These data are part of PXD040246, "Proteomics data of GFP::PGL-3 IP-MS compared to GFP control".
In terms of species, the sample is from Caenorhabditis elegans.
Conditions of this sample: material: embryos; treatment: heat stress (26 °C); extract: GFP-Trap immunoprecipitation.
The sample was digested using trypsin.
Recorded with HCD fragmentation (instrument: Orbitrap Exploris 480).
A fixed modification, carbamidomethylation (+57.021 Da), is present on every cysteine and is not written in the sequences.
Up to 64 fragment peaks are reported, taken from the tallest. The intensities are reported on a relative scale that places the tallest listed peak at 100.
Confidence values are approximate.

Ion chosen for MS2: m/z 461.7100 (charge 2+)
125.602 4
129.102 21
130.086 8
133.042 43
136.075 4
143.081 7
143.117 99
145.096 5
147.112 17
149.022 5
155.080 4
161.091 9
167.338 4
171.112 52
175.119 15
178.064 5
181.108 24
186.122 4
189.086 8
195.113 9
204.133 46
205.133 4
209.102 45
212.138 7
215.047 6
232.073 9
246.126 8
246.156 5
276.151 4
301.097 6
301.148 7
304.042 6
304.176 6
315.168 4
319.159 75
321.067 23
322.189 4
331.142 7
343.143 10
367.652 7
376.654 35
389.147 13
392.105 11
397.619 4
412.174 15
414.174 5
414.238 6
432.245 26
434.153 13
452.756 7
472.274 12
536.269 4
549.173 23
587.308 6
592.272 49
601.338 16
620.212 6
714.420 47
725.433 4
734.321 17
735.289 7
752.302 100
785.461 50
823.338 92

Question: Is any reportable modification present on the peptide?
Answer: Yes, namely deamidation on N6.

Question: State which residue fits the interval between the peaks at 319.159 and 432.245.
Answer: The distance between the peaks is 113.086, which fits the residue mass of leucine or isoleucine (L/I), 113.084.

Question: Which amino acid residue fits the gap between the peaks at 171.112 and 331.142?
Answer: The distance between the peaks is 160.030, which fits the residue mass of cysteine (C) with carbamidomethylation, 160.031.

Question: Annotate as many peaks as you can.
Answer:
- y1 +K, 147.112
- y2 +G, 204.133
- y3 +N[+0.9840], 319.159
- y4 +I, 432.245
- y5 +C, 592.272
- y6 +C, 752.302
- y6++, 376.654
- y7 +A, 823.338
- y7++, 412.174
- b2 +VA, 171.112
- b3 +C, 331.142
- y1-H2O, 129.102
- y1-NH3, 130.086
- y2-H2O, 186.122
- y3-H2O, 301.148
- a2, 143.117
- internal AC, 232.073
- internal CC, 321.067
- internal CIN[+0.9840], 389.147
- internal ACC, 392.105
- internal CCI, 434.153
- internal CCIN[+0.9840], 549.173
- immonium C(cam), 133.042

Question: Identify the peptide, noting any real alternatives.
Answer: VACCIN[+0.9840]GK [high, 99%]

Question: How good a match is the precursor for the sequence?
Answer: Compared with the calculated m/z (461.7097), the error amounts to +0.7 ppm.

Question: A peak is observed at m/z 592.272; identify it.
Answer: The peak at m/z 592.272 is y5: the last 5 residues (CINGK), charge 1+.

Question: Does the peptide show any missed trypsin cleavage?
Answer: None present.

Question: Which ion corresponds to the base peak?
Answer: m/z 752.302 is identified as y6, representing the last 6 residues (CCINGK), charge 1+.